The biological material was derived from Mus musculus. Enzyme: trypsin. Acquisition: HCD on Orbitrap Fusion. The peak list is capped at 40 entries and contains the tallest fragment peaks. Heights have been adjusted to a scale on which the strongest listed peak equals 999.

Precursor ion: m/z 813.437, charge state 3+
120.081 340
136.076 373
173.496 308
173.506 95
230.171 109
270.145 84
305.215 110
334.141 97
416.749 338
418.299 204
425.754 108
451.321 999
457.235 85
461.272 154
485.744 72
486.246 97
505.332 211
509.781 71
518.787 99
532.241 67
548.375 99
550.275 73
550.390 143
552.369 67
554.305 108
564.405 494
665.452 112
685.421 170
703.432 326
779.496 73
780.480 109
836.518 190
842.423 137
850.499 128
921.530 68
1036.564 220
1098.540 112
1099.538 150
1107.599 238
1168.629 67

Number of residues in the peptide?
The peptide is 17 residues long.

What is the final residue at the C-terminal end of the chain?
K (lysine).

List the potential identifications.
(tmtpro)-ISPTFADAYSNMGNTLK(tmtpro)
Estimated probability: 99%

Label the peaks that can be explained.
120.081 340 imm. F
136.076 373 imm. Y
173.496 308 none
173.506 95 none
230.171 109 none
270.145 84 none
305.215 110 tag ion
334.141 97 int FAD
416.749 338 none
418.299 204 b1
425.754 108 none
451.321 999 y1
457.235 85 none
461.272 154 none
485.744 72 none
486.246 97 none
505.332 211 b2
509.781 71 none
518.787 99 none
532.241 67 int PTFAD
548.375 99 none
550.275 73 none
550.390 143 none
552.369 67 none
554.305 108 none
564.405 494 y2
665.452 112 y3
685.421 170 b4-H2O
703.432 326 b4
779.496 73 y4
780.480 109 none
836.518 190 y5
842.423 137 none
850.499 128 b5
921.530 68 b6
1036.564 220 b7
1098.540 112 none
1099.538 150 none
1107.599 238 b8
1168.629 67 y8

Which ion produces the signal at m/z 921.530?
At m/z 921.530 the ion is b6, which denotes the first 6 residues (ISPTFA), charge 1+.

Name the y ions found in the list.
y1, y2, y3, y4, y5 and y8.

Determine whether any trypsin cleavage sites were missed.
None.